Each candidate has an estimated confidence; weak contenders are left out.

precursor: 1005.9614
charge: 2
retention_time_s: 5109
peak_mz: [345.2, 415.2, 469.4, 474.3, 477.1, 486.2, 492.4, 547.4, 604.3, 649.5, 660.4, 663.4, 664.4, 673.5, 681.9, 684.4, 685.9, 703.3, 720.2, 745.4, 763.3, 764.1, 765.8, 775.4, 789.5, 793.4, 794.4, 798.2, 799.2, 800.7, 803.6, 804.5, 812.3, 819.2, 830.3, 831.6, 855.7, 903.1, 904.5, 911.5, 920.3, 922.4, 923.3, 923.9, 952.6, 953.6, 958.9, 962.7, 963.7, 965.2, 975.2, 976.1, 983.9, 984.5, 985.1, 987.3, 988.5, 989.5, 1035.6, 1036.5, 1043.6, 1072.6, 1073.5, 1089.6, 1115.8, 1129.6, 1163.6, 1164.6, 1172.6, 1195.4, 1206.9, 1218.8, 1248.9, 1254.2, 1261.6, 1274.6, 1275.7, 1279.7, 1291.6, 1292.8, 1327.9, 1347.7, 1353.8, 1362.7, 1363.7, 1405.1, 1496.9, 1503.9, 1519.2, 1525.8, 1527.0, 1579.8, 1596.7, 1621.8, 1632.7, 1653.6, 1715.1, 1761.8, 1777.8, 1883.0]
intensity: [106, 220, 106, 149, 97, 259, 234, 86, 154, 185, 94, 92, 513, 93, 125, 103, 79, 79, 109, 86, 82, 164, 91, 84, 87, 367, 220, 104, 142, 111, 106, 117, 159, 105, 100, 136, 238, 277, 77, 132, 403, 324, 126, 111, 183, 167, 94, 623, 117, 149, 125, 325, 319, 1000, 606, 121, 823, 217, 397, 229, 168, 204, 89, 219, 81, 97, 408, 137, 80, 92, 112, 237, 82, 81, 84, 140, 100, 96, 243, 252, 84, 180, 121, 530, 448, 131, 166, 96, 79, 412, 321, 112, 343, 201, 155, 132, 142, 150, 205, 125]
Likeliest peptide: [Carbamyl]-EEIAYAQKIEEGDEESK - fairly confident
Modified residues: carbamylation on the N-terminus
Monoisotopic mass: 2009.9066 Da
Precursor mass error: +0.8 ppm
Backbone bonds with an ion: 13 of 16
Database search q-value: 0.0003
Taxon: Bacillus subtilis
Precursor neutral mass: 2009.908 Da
Explained peaks:
1362.7 → y12
664.4 → y6
1363.7 → y12 isotope
1525.8 → y13
1163.6 → y10
920.3 → y16²⁺
1035.6 → y9
793.4 → y7
1596.7 → y14
922.4 → y8
486.2 → b4
1291.6 → y11
855.7 → y15²⁺
1218.8 → b10
492.4 → y4
1036.5 → y9 isotope
415.2 → b3
794.4 → y7 isotope
1089.6 → b9
1777.8 → b15
1072.6 → b9-NH3
649.5 → b5
1347.7 → b11
474.3 → y4-H2O
799.2 → y14²⁺
1274.6 → y11-NH3
1164.6 → y10 isotope
831.6 → b7-NH3
923.3 → y8 isotope
681.9 → y12²⁺
1579.8 → y14-NH3
720.2 → b6
345.2 → y3-H2O
1275.7 → y11-NH3 isotope
1073.5 → b9-NH3 isotope
775.4 → y7-H2O
904.5 → y8-H2O

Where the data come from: Species of origin: Bacillus subtilis subsp. subtilis str. 168. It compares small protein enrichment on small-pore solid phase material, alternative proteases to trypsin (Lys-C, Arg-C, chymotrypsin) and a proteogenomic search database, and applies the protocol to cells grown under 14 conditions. The sample: strain: 168 trp+; material: cells; extract: Lys-C digest; method: LTQ Orbitrap Elite, CID. Digestion enzyme: trypsin. Fragmentation was done with CID. Fragment m/z values are accurate only to about 0.5.